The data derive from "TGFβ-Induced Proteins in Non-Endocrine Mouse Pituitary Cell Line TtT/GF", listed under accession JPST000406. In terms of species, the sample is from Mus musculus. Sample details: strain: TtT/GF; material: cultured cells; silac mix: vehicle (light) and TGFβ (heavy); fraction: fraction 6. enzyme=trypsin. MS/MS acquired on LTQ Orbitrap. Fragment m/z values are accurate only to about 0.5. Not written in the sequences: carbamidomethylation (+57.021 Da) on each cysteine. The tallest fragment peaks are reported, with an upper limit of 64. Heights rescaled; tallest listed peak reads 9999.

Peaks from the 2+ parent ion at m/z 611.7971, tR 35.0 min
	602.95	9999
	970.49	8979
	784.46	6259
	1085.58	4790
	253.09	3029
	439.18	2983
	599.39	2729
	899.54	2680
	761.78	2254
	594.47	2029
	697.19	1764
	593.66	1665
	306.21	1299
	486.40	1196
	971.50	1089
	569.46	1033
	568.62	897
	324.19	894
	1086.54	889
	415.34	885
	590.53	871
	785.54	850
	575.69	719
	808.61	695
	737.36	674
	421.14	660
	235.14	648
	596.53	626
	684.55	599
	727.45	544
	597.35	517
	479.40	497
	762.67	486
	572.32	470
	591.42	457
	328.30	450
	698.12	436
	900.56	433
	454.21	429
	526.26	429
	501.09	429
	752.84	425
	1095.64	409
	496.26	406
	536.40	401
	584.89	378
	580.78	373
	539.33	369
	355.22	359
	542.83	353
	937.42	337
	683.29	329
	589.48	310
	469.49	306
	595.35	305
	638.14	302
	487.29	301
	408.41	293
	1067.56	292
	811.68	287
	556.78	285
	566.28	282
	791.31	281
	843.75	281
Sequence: HDADGLQASFR(+6)
How sure: very high, 99%
Other candidates: n/a
PTMs: a heavy SILAC label on R11 | Elemental formula: C45[13C]6H77N17O18 | Calculated mass: 1221.5834 Da | Bonds covered: 8 of 10 | From protein: Ribonuclease H2 subunit C (Rnaseh2c, Q9CQ18) | Organism: Mus musculus | Precursor neutral mass: 1221.580 Da | Order not fixed by the main ion series: L6-Q7, F10-R11
Peak annotations: 328.30 y2, 415.34 y3, 486.40 y4, 727.45 y6, 784.46 y7, 899.54 y8, 970.49 y9, 1085.58 y10, 253.09 b2, 324.19 b3, 439.18 b4, 496.26 b5, 737.36 b7, 1067.56 y10-18, 235.14 b2-18, 306.21 b3-18, 421.14 b4-18, 791.31 b8-17, 602.95 p-18^2, 487.29 y4 13C, 785.54 y7 13C, 900.56 y8 13C, 971.50 y9 13C, 1086.54 y10 13C